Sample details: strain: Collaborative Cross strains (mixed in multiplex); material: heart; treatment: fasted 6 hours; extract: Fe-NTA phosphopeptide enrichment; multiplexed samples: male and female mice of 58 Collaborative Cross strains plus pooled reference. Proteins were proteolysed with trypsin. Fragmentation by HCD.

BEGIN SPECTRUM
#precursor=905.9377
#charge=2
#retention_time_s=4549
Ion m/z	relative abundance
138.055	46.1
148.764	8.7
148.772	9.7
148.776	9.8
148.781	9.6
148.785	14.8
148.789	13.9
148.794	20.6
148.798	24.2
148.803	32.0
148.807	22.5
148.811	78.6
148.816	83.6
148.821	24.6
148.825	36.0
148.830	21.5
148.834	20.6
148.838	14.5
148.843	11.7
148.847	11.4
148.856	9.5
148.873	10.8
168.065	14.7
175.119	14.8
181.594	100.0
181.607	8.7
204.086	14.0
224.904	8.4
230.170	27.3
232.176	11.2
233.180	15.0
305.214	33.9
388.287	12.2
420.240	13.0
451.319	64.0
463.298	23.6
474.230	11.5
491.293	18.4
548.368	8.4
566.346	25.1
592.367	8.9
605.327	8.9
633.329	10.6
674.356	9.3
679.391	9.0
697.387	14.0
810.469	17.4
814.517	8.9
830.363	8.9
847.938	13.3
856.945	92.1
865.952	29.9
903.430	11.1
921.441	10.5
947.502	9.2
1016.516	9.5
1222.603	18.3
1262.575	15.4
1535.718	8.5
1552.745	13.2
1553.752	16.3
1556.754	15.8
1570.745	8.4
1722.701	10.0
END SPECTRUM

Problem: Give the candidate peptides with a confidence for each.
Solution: [+304.2071]-WNS[+79.9663]NDLMDK[+304.2071] (confidence 99%)

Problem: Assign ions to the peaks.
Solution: 451.319 [y1]; 566.346 [y2]; 697.387 [y3]; 810.469 [y4]; 491.293 [b1]; 1222.603 [y8-H3PO4]; 674.356 [b3-H3PO4]; 903.430 [b5-H3PO4]; 1016.516 [b6-H3PO4]; 1262.575 [b8-H3PO4]; 463.298 [a1]; 856.945 [precursor-H3PO4^2]; 305.214 [cleaved tag]

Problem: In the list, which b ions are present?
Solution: b1.